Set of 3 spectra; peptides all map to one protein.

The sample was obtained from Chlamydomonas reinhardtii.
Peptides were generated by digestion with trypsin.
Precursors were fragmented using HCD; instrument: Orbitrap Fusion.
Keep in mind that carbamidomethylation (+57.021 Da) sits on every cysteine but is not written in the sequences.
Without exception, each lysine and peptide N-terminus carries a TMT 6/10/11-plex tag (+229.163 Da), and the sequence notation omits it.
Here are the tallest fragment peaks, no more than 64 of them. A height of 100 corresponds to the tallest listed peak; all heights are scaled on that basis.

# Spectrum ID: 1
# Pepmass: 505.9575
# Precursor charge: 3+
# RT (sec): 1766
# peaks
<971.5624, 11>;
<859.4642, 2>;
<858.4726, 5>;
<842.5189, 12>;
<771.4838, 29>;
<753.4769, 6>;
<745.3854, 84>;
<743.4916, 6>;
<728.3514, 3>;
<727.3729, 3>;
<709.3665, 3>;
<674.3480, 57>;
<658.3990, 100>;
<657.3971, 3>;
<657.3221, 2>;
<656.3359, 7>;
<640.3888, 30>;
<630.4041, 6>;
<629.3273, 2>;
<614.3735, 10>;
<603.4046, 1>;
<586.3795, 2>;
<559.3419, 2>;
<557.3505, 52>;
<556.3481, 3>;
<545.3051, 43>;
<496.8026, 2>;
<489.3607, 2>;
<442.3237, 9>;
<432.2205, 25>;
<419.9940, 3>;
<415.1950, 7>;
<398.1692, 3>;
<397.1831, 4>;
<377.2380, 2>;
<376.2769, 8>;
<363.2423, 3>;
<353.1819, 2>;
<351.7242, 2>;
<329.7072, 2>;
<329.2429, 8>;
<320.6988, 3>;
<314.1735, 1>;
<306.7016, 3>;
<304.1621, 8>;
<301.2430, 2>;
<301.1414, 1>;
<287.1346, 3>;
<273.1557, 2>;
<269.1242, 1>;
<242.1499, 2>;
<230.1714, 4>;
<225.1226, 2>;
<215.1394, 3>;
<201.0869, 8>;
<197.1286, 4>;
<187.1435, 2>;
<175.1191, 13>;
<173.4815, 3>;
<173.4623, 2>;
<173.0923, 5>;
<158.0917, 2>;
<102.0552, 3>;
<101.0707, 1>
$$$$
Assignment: VLDTLAEIQER
Match probability: 0.99
Fragment annotation:
mz,ion
175.1191,y1 +R
304.1621,y2 +E
432.2205,y3 +Q
545.3051,y4 +I
273.1557,y4²⁺
674.3480,y5 +E
745.3854,y6 +A
858.4726,y7 +L
329.2429,b1 +V
442.3237,b2 +L
557.3505,b3 +D
658.3990,b4 +T
771.4838,b5 +L
842.5189,b6 +A
971.5624,b7 +E
158.0917,y1-NH3
287.1346,y2-NH3
415.1950,y3-NH3
656.3359,y5-H2O
657.3221,y5-NH3
727.3729,y6-H2O
728.3514,y6-NH3
640.3888,b4-H2O
753.4769,b5-H2O
301.2430,a1
630.4041,a4
743.4916,a5
173.0923,AE-CO internal
187.1435,TL-CO internal
197.1286,TL-H2O internal
201.0869,AE internal
215.1394,TL internal
242.1499,IQ internal
314.1735,LAE internal
101.0707,imm. Q
102.0552,imm. E
230.1714,tag ion

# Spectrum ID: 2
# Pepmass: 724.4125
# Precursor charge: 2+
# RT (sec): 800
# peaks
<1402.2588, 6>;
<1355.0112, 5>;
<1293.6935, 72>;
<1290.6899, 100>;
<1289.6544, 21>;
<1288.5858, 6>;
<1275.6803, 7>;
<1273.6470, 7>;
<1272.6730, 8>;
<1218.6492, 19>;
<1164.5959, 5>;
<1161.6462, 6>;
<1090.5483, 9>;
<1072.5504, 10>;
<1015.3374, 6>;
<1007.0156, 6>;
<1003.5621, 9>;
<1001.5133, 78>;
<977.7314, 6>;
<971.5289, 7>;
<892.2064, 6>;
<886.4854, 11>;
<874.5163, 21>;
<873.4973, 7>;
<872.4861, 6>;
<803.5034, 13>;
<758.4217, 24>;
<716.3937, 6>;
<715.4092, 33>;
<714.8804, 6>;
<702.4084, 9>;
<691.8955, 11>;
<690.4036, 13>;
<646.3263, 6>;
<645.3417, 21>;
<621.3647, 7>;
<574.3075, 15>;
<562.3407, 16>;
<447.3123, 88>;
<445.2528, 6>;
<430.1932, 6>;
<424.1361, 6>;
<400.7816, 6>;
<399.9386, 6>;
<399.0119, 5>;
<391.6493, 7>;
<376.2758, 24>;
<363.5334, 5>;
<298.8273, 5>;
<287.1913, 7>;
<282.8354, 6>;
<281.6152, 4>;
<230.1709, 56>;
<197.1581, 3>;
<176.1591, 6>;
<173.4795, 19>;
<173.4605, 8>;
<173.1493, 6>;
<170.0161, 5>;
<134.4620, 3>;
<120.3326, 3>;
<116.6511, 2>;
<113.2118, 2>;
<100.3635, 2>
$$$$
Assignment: GGTEALQDAK
Match probability: 0.99
Fragment annotation:
mz,ion
376.2758,y1 +K
447.3123,y2 +A
562.3407,y3 +D
690.4036,y4 +Q
874.5163,y6 +AL
1003.5621,y7 +E
1161.6462,y9 +GT
287.1913,b1 +G
445.2528,b3 +GT
574.3075,b4 +E
645.3417,b5 +A
758.4217,b6 +L
886.4854,b7 +Q
1001.5133,b8 +D
1072.5504,b9 +A
715.4092,prec-H2O²⁺
230.1709,tag ion

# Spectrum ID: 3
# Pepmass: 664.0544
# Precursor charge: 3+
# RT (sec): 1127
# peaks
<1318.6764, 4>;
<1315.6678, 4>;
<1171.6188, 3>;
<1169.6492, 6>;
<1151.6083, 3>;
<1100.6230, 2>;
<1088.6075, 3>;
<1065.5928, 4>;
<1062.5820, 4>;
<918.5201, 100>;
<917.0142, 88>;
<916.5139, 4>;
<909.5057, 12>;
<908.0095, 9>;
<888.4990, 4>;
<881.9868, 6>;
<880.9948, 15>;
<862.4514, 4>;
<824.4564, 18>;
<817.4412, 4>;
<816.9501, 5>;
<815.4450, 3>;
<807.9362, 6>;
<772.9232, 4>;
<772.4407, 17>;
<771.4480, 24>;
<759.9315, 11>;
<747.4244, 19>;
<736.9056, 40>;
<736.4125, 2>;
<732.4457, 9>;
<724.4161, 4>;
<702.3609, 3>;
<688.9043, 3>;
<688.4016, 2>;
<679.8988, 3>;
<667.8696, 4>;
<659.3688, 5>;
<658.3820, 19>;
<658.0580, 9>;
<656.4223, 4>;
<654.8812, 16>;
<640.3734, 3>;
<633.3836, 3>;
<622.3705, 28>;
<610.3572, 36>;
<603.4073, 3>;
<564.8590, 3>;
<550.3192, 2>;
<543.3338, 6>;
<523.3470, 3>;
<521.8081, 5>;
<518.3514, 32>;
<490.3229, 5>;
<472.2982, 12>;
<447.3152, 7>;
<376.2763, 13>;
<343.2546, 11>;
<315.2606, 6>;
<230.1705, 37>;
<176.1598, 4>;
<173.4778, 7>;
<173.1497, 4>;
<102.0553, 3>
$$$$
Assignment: IEALDKDNDAAK
Match probability: 0.99
Fragment annotation:
mz,ion
376.2763,y1 +K
447.3152,y2 +A
518.3514,y3 +A
633.3836,y4 +D
747.4244,y5 +N
862.4514,y6 +D
610.3572,y7²⁺ +K
667.8696,y8²⁺ +D
724.4161,y9²⁺ +L
759.9315,y10²⁺ +A
824.4564,y11²⁺ +E
343.2546,b1 +I
472.2982,b2 +E
543.3338,b3 +A
656.4223,b4 +L
771.4480,b5 +D
564.8590,b6²⁺ +K
622.3705,b7²⁺ +D
736.9056,b9²⁺ +ND
807.9362,b11²⁺ +AA
815.4450,y11-H2O²⁺
315.2606,a1
658.0580,prec-H2O³⁺
658.3820,prec-NH3³⁺
702.3609,DKDN internal
102.0553,imm. E
230.1705,tag ion

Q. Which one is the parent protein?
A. Uncharacterized protein (CHLRE_13g588550v5, A8HUY7).

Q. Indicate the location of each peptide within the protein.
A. IEALDKDNDAAK (107-118), VLDTLAEIQER (208-218), GGTEALQDAK (266-275).

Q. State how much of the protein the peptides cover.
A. Out of 311 residues, 33; that is 11%.